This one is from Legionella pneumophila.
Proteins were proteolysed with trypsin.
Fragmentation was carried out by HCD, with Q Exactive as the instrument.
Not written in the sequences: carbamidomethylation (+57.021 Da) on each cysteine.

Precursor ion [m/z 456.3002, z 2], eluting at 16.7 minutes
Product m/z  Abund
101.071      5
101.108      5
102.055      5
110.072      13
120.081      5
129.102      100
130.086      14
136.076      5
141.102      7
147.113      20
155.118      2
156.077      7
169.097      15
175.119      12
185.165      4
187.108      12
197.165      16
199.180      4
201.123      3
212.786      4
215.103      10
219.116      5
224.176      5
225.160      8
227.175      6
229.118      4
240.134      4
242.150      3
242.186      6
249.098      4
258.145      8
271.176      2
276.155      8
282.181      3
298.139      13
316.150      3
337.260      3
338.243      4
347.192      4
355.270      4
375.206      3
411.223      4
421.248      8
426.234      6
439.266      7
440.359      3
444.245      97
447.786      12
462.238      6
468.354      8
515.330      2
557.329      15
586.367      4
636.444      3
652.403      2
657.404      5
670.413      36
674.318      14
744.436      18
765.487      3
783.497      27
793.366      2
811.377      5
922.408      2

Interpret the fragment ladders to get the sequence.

The neutral mass calculated from the precursor m/z 456.3002 and charge 2+ is 910.586 Da.

Reading from the C-terminal end, the y series starts at water plus a proton (19.018):
y1 147.113: +128.095 = K
y2 276.155: +129.042 = E
y3 347.192: +71.037 = A
y4 444.245: +97.053 = P
y5 557.329: +113.084 = L/I
y6 670.413: +113.084 = L/I
y7 783.497: +113.084 = L/I
MH+ exceeds the last y ion by 128.10, corresponding to K

b ions: N-terminus first, starting mass one proton (1.007):
b2 242.186: +241.179 = a gap that could be K + L/I
b3 355.270: +113.084 = L/I
b4 468.354: +113.084 = L/I
b6 636.444: +168.090 = a gap that could be A + P
b7 765.487: +129.043 = E
Gap between the last b ion and the whole peptide (MH+, less water): 128.10 = K

The matched sequence, KLLIPAEK, has a theoretical mass of 910.585 Da. Note that the steps do not separate L from I.

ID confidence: 99%
Peak identities:
y1 +K	147.113
y2 +E	276.155
y3 +A	347.192
y4 +P	444.245
y5 +I	557.329
y6 +L	670.413
y7 +L	783.497
b2 +KL	242.186
b3 +L	355.270
b4 +I	468.354
b6 +PA	636.444
b7 +E	765.487
y1-H2O	129.102
y1-NH3	130.086
y2-H2O	258.145
y4-H2O	426.234
y6-H2O	652.403
b2-H2O	224.176
b2-NH3	225.160
b3-H2O	337.260
b3-NH3	338.243
a1	101.108
a4	440.359
precursor-NH3^2	447.786
int(PA-CO)	141.102
int(PA)	169.097
int(LL-CO)	199.180
int(LL)	227.175
int(IPA)	282.181
int(PAE)	298.139
int(IPAE)	411.223
E immonium	102.055